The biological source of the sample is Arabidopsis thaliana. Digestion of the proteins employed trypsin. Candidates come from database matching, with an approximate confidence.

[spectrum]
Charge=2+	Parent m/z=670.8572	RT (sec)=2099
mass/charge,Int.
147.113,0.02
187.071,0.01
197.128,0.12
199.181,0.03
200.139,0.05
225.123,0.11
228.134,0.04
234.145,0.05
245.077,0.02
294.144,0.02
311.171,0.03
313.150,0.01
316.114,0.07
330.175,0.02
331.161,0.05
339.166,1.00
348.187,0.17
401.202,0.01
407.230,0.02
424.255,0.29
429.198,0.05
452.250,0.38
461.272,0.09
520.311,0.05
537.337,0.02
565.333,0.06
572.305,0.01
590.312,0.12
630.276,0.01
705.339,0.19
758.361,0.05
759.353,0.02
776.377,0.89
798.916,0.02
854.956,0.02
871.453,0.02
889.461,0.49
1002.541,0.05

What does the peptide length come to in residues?
Its length is 12 residues.

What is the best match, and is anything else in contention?
[-17.0265]-QINLIADEINSK
Match probability: 99%

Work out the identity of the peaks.
339.166: b_3
776.377: y_7
889.461: y_8
452.250: b_4
424.255: a_4
705.339: y_6
348.187: y_3
590.312: y_5
197.128: a_2
225.123: b_2
461.272: y_4
316.114: int(ADE)
565.333: b_5
429.198: int(IADE)
200.139: int(IN-CO)
234.145: y_2
1002.541: y_9
758.361: y_7-H2O
331.161: y_3-NH3
228.134: int(IN)
311.171: a_3
245.077: int(DE)
147.113: y_1
330.175: y_3-H2O
759.353: y_7-NH3
537.337: a_5
871.453: y_8-H2O
572.305: y_5-H2O
187.071: int(AD)

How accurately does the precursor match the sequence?
Error in ppm: +1.1 (calculated m/z 670.8564).

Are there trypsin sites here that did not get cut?
No missed sites.

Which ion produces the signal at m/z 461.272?
It is y_4 at m/z 461.272: the last 4 residues (INSK), charge 1+.